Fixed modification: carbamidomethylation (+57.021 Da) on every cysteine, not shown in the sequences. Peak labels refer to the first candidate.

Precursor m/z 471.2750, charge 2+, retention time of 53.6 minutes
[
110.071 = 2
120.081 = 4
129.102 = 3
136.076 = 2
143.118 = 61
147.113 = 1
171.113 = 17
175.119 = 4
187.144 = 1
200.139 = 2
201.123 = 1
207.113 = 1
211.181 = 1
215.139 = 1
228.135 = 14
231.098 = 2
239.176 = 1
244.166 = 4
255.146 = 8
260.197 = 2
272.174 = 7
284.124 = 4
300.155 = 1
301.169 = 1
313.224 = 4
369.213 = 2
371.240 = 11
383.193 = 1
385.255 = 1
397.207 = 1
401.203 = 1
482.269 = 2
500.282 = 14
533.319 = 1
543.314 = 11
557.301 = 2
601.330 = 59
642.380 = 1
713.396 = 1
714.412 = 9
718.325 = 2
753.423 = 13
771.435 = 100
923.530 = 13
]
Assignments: y1 +R (175.119), y2 +P (272.174), y3 +V (371.240), y4 +E (500.282), y5 +T (601.330), y5^2 (301.169), y6 +L (714.412), y7 +G (771.435), b2 +GI (171.113), b3 +G (228.135), y2-NH3 (255.146), y4-H2O (482.269), y7-H2O (753.423), a2 (143.118), a3 (200.139), internal LT-CO (187.144), internal LT (215.139), internal TE (231.098), internal GLTE (401.203)
Peptide: GIGLTEVPR
Chance of being right: 99%
Competing matches: n/a
Molecular formula: C41H72N12O13 | Matched intensity: 83% | Bond coverage: 7 of 8 | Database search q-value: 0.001 | Cleavage: one end was not made by the enzyme

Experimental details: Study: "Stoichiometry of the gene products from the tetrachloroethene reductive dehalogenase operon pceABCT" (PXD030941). Enzyme used for proteolysis: trypsin. The spectra were recorded on Orbitrap Exploris 480.